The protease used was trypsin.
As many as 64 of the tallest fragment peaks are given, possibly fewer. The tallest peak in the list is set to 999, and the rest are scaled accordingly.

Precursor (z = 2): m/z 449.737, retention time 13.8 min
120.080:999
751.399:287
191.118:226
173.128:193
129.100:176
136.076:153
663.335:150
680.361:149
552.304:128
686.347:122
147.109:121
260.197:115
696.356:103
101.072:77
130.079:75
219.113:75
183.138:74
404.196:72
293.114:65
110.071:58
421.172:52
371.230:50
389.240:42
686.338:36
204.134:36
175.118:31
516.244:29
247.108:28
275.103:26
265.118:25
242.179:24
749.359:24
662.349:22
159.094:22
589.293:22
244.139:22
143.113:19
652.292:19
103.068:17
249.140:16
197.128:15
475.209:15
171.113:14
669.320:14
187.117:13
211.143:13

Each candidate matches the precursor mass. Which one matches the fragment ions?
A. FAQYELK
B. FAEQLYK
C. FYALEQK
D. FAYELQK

Answer: A (FAQYELK). Matched ions (b and y): 6 for A, 4 for B, 1 for C and 3 for D.

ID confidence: very strong
Fragment matches: 260.197 y2, 389.240 y3, 552.304 y4, 680.361 y5, 751.399 y6, 219.113 b2, 371.230 y3-H2O, 662.349 y5-H2O, 663.335 y5-NH3, 191.118 a2, 265.118 int(YE-CO), 275.103 int(YE-H2O), 293.114 int(YE), 421.172 int(QYE), 101.072 imm. Q, 120.080 imm. F, 136.076 imm. Y